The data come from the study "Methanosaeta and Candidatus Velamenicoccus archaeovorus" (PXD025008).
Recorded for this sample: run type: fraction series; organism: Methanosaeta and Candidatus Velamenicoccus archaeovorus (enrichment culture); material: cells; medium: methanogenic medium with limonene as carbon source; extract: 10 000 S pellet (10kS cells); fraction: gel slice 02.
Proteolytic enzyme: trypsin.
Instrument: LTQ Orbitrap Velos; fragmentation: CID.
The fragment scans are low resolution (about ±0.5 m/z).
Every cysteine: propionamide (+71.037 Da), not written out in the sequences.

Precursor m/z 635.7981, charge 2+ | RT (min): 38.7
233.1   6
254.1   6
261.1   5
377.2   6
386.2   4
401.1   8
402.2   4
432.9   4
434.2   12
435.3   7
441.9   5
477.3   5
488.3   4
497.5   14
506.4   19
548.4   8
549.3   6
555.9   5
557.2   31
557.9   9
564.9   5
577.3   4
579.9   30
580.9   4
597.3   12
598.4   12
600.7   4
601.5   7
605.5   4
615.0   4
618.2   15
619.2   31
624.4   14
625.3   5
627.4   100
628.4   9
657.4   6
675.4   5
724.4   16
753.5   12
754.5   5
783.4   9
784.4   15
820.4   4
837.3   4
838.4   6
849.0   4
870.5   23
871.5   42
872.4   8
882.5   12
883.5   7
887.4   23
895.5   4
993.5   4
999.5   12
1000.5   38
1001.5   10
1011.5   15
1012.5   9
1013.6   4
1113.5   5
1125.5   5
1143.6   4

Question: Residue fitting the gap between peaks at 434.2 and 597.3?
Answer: Gap of 163.1 observed, consistent with residue mass 163.1 for tyrosine (Y).

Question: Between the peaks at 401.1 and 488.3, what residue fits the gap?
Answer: Taking the difference yields 87.2, in agreement with serine (S), residue mass 87.0.

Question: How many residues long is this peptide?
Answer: Length: 11 residues.

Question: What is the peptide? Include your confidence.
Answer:
* GTIESWYGTEK: confident, 99%

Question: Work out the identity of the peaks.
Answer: 254.1 [b3-H2O]; 377.2 [y3]; 401.1 [b4]; 434.2 [y4]; 488.3 [b5]; 557.2 [y9²⁺]; 597.3 [y5]; 598.4 [y10-H2O²⁺]; 783.4 [y6]; 837.3 [b7]; 870.5 [y7]; 999.5 [y8]

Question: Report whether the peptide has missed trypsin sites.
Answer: Zero missed sites.

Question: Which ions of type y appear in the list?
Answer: y3, y4, y5, y6, y7, y8 and y9.